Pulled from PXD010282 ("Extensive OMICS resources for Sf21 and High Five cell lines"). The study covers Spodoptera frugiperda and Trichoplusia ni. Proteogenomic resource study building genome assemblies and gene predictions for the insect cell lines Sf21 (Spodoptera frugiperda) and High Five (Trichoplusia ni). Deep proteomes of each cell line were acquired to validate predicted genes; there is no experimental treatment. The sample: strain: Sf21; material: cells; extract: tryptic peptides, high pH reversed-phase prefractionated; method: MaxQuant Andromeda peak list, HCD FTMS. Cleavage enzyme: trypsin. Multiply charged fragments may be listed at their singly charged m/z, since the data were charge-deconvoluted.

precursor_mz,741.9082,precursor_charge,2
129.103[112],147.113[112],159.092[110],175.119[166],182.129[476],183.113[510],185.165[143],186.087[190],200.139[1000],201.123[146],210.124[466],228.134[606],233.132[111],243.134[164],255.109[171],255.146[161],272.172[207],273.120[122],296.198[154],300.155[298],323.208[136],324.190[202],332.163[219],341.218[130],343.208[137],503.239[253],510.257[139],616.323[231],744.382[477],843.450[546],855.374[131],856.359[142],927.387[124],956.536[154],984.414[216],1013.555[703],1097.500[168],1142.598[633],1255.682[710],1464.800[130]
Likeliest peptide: QVIEGLVQIC(+57.02)APR, 0.99
Precursor mass error: -0.4 ppm; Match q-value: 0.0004; Neutral mass: 1481.802 Da; Order not shown by the fragments: Q1-V2
Annotated peaks: {"a2": 200.139, "y11": 1255.682, "y9": 1013.555, "y10": 1142.598, "b2": 228.134, "y7": 843.450, "y6": 744.382, "b2-H2O": 210.124, "internal IEG": 300.155, "y4": 503.239, "y5": 616.323, "y2": 272.172, "b3-NH3": 324.190, "y1": 175.119, "internal IE": 243.134, "y2-NH3": 255.146, "y8": 956.536, "b5-NH3": 510.257, "y3": 343.208, "b3-H2O": 323.208, "b3": 341.218}